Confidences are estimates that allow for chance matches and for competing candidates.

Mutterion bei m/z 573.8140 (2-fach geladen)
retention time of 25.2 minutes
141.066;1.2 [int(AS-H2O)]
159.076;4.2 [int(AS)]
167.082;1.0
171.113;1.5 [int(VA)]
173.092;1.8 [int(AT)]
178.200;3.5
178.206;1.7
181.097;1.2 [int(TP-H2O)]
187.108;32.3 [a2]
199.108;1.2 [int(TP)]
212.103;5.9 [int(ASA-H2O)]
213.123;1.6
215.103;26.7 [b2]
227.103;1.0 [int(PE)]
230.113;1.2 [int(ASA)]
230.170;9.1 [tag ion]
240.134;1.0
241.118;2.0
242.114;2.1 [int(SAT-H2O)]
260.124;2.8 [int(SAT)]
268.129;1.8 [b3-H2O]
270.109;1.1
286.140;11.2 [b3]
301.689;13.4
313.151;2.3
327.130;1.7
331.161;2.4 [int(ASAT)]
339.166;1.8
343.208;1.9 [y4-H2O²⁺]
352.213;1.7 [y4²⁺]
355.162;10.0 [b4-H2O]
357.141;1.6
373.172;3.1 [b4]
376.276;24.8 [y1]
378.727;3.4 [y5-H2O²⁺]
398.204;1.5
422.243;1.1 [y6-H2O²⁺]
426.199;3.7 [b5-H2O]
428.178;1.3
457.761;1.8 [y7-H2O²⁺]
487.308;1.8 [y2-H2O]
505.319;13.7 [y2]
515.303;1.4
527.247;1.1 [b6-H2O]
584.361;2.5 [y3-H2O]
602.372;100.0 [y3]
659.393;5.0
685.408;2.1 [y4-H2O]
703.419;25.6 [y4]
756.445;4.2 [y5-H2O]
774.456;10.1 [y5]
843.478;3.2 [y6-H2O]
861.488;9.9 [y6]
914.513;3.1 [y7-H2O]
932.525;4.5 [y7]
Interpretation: DVASATPEK[+229.1629]
ID confidence: 99%
Could also be: none found
Elemental formula: C46[13C]4H84N11[15N]O18
Calculated mass: 1145.6131 Da
Backbone bonds with an ion: 7 of 8
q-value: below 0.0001
From protein: Polymerase delta-interacting protein 2 (Poldip2, Q91VA6)
Location: 106-114
Taxon: Mus musculus

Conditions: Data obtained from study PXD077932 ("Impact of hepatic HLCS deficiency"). Sample species: Mus musculus. Recorded for this sample: run type: fraction series; material: liver; genotype: Hlcs floxed; time: 24 h fasted; tmt mix: eGFP-injected control and iCre-injected Hlcs liver knockout; fraction: 15. Digestion protease: trypsin. Fragmentation was carried out by HCD, with Orbitrap Fusion Lumos as the instrument.